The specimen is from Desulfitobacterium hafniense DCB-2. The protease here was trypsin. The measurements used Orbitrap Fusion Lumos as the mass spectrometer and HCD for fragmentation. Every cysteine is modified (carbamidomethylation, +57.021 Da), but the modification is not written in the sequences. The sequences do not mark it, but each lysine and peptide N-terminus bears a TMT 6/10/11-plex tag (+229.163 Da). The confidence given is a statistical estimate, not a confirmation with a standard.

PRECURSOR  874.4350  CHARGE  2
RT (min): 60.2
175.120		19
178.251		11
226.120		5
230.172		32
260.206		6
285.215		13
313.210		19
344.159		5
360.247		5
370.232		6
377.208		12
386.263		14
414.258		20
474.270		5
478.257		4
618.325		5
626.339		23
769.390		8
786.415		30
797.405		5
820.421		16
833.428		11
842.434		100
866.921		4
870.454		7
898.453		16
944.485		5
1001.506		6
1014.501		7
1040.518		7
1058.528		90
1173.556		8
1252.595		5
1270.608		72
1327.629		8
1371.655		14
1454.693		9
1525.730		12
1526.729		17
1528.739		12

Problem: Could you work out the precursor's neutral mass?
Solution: Applying (m/z − 1.00728) × 2 yields 1746.855 Da.

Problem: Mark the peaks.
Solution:
mz,ion
175.120,y1 +R
474.270,y4 +LGE
618.325,y6 +GS
786.415,y8 +PA
944.485,y10 +GT
1001.506,y11 +G
1058.528,y12 +G
1173.556,y13 +D
1270.608,y14 +P
1371.655,y15 +T
377.208,b1 +M[Oxidation]
478.257,b2 +T
344.159,y3-NH3
769.390,y8-NH3
1040.518,y12-H2O
1252.595,y14-H2O
414.258,b2-CH4SO
626.339,b4-CH4SO
797.405,b7-CH4SO
898.453,b8-CH4SO
842.434,prec-CH4SO²⁺
226.120,int PAG
230.172,cleaved tag

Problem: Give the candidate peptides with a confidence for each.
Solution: M[Oxidation]TPDGGGTPAGSLGER
Certainty: very strong
Could also be: -

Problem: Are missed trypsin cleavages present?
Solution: Zero missed sites.